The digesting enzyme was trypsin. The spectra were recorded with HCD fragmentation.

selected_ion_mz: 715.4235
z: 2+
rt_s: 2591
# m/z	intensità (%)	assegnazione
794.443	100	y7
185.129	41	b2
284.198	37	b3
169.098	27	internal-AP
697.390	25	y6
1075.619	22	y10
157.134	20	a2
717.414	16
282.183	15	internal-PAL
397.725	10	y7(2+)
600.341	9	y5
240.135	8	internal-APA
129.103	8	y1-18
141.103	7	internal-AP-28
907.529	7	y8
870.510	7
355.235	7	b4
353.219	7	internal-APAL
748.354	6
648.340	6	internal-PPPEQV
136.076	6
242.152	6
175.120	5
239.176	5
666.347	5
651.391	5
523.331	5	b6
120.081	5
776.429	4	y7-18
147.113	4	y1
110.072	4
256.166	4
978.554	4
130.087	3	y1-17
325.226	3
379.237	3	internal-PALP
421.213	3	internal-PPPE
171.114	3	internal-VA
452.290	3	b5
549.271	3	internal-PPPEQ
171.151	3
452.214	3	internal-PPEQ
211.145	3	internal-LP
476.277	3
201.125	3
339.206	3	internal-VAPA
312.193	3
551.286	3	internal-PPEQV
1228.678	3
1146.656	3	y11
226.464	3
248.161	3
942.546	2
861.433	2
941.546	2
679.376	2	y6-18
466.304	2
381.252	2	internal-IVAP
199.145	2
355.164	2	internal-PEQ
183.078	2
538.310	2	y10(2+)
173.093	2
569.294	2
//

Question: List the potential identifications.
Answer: AIVAPALPPPEQVK (99%)

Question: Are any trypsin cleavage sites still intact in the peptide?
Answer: It has none.

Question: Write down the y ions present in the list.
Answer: y1, y5, y6, y7, y8, y10 and y11.

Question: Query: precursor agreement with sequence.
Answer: The m/z calculates to 715.4243, so the error is -1.1 ppm.